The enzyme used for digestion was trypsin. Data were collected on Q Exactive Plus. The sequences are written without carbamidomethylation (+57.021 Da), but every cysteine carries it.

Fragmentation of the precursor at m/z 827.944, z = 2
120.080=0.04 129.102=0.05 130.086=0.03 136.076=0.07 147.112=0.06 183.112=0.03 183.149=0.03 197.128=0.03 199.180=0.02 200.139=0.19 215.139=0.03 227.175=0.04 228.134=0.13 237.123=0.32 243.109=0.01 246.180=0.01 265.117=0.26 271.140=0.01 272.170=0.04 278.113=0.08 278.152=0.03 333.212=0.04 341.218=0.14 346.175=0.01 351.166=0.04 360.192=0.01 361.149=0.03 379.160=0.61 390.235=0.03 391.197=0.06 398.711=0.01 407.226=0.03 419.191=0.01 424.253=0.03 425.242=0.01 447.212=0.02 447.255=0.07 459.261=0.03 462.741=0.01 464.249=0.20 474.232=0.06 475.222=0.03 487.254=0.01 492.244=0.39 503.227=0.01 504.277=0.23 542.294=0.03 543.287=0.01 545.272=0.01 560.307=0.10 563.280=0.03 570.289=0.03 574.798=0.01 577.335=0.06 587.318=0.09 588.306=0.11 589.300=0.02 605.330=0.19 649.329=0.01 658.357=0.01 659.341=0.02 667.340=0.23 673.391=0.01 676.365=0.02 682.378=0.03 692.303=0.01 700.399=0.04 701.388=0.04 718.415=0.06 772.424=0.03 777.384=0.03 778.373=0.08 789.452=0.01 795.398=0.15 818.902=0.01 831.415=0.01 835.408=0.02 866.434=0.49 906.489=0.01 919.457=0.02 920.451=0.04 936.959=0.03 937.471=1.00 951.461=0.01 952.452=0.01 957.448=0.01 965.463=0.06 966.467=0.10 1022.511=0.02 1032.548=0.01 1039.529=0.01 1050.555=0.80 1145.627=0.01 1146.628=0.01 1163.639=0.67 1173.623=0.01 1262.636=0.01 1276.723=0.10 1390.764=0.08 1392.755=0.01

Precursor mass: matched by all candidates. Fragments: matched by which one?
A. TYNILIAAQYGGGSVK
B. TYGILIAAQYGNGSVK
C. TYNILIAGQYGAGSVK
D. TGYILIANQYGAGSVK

Choice A (TYNILIAAQYGGGSVK).

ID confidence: firm, 99%
Fragment assignments:
- y10, 937.471
- y11, 1050.555
- y12, 1163.639
- b3, 379.160
- y9, 866.434
- b4, 492.244
- a2, 237.123
- b2, 265.117
- y6, 504.277
- y7, 667.340
- a4, 464.249
- int(NI-CO), 200.139
- b5, 605.330
- y8, 795.398
- int(NIL), 341.218
- int(NI), 228.134
- b5-NH3, 588.306
- y13, 1276.723
- b5-H2O, 587.318
- y14, 1390.764
- y8-NH3, 778.373
- int(YN), 278.113
- imm(Y), 136.076
- y5, 447.255
- a5, 577.335
- int(YNI), 391.197
- b6, 718.415
- y1, 147.112
- b4-H2O, 474.232
- y1-H2O, 129.102
- b6-H2O, 700.399
- a3, 351.166
- b6-NH3, 701.388
- int(IL), 227.175
- y3, 333.212
- y10-NH3, 920.451
- b4-NH3, 475.222
- y8-H2O, 777.384
- b7-NH3, 772.424
- y4, 390.235
- y1-NH3, 130.086
- b3-H2O, 361.149
- y10-H2O, 919.457
- int(IL-CO), 199.180
- y11-H2O, 1032.548
- b7, 789.452
- y12-H2O M+1, 1146.628
- y2, 246.180
- int(AAQ), 271.140
- y6-NH3, 487.254
- y7-H2O, 649.329
- y12-H2O, 1145.627